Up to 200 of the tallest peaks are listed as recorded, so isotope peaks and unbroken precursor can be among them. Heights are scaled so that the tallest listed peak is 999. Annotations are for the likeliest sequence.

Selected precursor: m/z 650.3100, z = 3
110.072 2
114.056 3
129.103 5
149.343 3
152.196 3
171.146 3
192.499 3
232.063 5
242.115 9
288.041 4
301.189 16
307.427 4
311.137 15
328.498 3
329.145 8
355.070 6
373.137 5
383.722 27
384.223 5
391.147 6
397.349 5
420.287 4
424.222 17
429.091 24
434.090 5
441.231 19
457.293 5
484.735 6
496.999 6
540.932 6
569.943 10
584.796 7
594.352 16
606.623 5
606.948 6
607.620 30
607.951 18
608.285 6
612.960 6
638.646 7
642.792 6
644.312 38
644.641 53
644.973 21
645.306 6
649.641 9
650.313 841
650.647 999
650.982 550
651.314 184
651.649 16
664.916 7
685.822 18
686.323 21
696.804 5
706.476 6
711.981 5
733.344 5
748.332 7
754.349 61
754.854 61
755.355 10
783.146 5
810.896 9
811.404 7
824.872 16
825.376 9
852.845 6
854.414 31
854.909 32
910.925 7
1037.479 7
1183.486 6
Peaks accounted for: 110.072 is imm. H | 114.056 is b_1 | 129.103 is y_1-H2O | 242.115 is b_2 | 301.189 is y_3 | 311.137 is b_3-H2O | 329.145 is b_3 | 383.722 is y_7++ | 384.223 is y_7++ isotope | 424.222 is b_4-H2O | 441.231 is y_8++ | 457.293 is y_4 | 540.932 is y_15+++ | 569.943 is y_16+++ | 584.796 is y_11++ | 594.352 is y_5 | 644.312 is prec-H2O+++ | 644.641 is prec-NH3+++ | 644.973 is prec-NH3+++ isotope | 645.306 is prec-NH3+++ 2nd isotope | 650.313 is prec+++ | 650.647 is prec+++ isotope | 650.982 is prec+++ 2nd isotope | 651.314 is prec+++ 3rd isotope | 685.822 is y_13++ | 686.323 is y_13++ isotope | 754.349 is y_14++ | 754.854 is y_14++ isotope | 755.355 is y_14++ 2nd isotope | 810.896 is y_15++ | 811.404 is y_15++ isotope | 824.872 is b_15++ | 825.376 is b_15++ isotope | 854.414 is y_16++ | 854.909 is y_16++ isotope | 1183.486 is b_11
Ranking:
1) [Acetyl]-AQSLHSDTADDTAHRPGK (confident)
Modifications: acetylation on the N-terminus; Theoretical neutral mass: 1947.9035 Da; Organism: Homo sapiens

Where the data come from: The material is from Homo sapiens. Method used for fragmentation: HCD.